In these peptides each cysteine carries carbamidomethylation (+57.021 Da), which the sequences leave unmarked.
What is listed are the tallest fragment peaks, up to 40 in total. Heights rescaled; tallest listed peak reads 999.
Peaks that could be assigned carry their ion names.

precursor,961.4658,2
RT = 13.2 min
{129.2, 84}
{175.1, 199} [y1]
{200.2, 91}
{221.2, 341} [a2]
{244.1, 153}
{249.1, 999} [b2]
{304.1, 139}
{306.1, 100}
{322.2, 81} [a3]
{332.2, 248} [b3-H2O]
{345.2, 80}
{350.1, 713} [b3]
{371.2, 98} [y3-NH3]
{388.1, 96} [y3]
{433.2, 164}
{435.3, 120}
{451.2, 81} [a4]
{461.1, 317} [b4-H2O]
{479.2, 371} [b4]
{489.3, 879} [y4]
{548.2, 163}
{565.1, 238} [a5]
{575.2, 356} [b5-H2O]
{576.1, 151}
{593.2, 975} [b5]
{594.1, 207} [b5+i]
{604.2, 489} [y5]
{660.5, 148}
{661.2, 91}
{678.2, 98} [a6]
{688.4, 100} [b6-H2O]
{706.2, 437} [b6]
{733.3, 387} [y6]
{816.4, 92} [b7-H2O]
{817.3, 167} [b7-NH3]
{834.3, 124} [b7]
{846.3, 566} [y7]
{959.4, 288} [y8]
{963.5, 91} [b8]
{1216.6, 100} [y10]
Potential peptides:
- (pyro)-QHTENIQELLEDTNVR, 99%
Formula: C80H128N24O31
Theoretical neutral mass: 1920.9177 Da
Mass error: -0.4 ppm
Bond coverage: 13 of 15
Stretches of unproven order: Q1-H2, N14-V15

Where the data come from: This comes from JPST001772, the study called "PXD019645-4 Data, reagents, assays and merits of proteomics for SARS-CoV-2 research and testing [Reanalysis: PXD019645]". Proteins were proteolysed with trypsin. Acquired on Orbitrap Fusion Lumos. Expect fragment mass errors of up to 0.5 m/z.